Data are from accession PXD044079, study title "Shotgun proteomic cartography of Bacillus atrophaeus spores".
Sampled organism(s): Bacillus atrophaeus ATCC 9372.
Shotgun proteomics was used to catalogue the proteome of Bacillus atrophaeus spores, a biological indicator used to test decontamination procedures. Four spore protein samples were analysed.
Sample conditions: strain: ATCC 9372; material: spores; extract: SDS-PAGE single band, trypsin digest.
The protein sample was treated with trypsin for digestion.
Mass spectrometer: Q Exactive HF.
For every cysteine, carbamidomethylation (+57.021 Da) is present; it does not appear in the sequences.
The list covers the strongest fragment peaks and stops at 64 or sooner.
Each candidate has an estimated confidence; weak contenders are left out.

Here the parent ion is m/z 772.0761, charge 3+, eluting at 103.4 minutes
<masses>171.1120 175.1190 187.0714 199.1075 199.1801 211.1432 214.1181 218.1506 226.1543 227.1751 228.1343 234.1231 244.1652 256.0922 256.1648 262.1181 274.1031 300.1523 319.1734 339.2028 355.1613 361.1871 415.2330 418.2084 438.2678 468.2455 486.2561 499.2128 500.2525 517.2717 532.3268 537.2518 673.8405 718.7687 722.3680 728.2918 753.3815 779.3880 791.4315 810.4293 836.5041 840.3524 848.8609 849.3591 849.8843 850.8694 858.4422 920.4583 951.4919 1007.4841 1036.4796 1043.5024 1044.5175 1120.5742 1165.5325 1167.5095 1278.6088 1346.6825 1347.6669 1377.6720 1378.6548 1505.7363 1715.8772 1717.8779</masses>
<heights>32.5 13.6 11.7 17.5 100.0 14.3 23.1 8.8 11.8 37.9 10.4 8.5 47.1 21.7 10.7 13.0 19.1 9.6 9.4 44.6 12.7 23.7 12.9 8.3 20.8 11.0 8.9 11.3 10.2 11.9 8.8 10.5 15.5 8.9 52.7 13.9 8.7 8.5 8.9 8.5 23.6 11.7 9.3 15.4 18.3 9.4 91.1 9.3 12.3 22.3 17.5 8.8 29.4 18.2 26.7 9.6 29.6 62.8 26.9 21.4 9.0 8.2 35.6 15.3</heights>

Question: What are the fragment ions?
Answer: y2 at 218.1506; y5 at 537.2518; y7 at 779.3880; y9 at 1036.4796; y10 at 1165.5325; y11 at 1278.6088; y12 at 1377.6720; y13 at 1505.7363; y13++ at 753.3815; y15 at 1715.8772; y15++ at 858.4422; y17++ at 951.4919; y19++ at 1044.5175; b2 at 227.1751; a2 at 199.1801; int GES-H2O at 256.0922; int GES at 274.1031; int LGE at 300.1523; int PLQ at 339.2028; int VPLQ at 438.2678

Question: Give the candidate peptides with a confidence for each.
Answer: ILGESVPLQVLEEQNKGMMAK (very strong)
Likely interfering peptide: TPPELSEQMPFIR (2+), giving y1 at 175.1190; b2 at 199.1075; y4 at 532.3268; y7 at 920.4583; y9 at 1120.5742; y11 at 1346.6825